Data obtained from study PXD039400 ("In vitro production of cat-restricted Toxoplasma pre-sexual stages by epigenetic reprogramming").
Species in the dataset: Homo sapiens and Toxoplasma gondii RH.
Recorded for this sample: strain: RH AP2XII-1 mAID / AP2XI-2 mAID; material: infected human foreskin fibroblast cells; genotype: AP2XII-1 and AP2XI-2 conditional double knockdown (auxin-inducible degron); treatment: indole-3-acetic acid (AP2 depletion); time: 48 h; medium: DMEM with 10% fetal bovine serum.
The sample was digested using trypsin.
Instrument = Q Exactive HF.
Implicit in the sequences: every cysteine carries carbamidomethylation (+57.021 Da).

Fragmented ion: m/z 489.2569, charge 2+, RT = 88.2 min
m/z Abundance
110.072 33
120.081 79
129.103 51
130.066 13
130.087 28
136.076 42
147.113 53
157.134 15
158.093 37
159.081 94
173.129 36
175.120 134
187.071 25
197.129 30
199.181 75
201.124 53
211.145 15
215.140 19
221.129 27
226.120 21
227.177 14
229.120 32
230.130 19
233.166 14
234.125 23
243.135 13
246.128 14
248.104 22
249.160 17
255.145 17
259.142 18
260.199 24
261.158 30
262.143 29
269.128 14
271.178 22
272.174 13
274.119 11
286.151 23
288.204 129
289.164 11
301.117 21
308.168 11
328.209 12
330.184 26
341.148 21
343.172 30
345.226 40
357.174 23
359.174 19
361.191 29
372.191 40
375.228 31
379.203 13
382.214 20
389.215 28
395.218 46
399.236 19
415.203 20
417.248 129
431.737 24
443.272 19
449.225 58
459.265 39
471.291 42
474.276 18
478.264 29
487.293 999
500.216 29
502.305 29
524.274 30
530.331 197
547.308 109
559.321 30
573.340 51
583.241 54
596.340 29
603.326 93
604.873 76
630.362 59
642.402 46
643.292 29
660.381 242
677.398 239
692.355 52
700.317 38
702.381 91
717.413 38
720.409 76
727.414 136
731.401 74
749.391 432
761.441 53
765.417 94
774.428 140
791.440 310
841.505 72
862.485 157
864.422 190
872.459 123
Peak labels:
y_1: 175.12
y_2: 288.20
y_3: 417.25
y_4: 530.33
y_5: 677.40
y_6: 791.44
y_7: 862.49
y_7^2: 431.74
b_2: 187.07
b_3: 301.12
y_1-17: 158.09
y_2-17: 271.18
y_3-18: 399.24
y_5-17: 660.38
y_6-17: 774.43
F immonium: 120.08
Plausible peptides: {"DANFIEIR": "secure"}
Molecular formula: C43H68N12O14 | Calculated mass: 976.4978 Da | Error: +1.5 ppm | Matched intensity: 29% | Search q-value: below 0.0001 | From protein: SRS57 (BN1205_069910, A0A0F7V6G5) | Residues: 229-236 | Observed mass: 976.499 Da | Order not shown by the fragments: none